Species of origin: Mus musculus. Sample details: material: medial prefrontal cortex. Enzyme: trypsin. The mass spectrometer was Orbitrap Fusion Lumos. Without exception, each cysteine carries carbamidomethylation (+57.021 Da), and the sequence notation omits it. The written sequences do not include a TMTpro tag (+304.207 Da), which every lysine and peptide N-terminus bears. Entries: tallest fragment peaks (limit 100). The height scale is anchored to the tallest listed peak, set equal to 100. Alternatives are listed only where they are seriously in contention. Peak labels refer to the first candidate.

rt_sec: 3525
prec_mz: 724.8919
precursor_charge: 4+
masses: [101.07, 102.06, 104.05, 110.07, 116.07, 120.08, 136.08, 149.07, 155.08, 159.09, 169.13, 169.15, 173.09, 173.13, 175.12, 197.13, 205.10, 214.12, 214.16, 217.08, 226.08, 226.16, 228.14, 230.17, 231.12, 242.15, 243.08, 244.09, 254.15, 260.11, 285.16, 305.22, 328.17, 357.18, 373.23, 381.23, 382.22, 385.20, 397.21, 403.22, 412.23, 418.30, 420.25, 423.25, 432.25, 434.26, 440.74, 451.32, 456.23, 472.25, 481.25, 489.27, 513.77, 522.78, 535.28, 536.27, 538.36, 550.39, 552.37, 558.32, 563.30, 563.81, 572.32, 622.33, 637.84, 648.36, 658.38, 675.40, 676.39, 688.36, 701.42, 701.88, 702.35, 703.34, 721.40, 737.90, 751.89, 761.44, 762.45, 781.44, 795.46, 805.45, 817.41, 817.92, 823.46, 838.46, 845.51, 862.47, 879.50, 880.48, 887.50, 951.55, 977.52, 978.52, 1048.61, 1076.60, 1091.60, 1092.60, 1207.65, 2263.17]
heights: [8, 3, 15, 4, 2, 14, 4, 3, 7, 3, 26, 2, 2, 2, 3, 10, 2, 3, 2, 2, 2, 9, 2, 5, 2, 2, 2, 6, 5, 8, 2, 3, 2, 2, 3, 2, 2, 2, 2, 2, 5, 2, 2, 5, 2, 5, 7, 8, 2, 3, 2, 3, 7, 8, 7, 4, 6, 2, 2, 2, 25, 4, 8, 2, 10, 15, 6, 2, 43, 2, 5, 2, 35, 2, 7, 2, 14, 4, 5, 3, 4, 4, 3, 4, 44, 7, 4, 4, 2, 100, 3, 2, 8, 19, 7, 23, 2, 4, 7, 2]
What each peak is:
* 451.32 = y1
* 538.36 = y2
* 781.44 = y5
* 838.46 = y6
* 951.55 = y7
* 977.52 = y16++
* 472.25 = b6++
* 522.78 = b7++
* 572.32 = b8++
* 637.84 = b9++
* 702.35 = b10++
* 751.89 = b11++
* 817.41 = b12++
* 382.22 = y5-H2O++
* 513.77 = b7-H2O++
* 563.30 = b8-H2O++
* 226.08 = internal GGE-H2O
* 228.14 = internal LGG
* 244.09 = internal GGE
* 285.16 = internal LGGG
* 102.06 = imm(E)
* 104.05 = imm(M)
* 110.07 = imm(H)
* 305.22 = whole tag
* 817.92 = b12++ M+1
Rank 1: ALGMHETVMEVMVNVLGGGESK
Estimated probability: 98%
Other possibilities: -
Mods: only the fixed ones | Formula: C112[13C]14H212N28[15N]4O38S3 | Theoretical neutral mass: 2895.5154 Da | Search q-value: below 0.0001 | Measured neutral mass: 2895.538 Da | Stretches of unproven order: A1-E6, V13-V15, G18-E20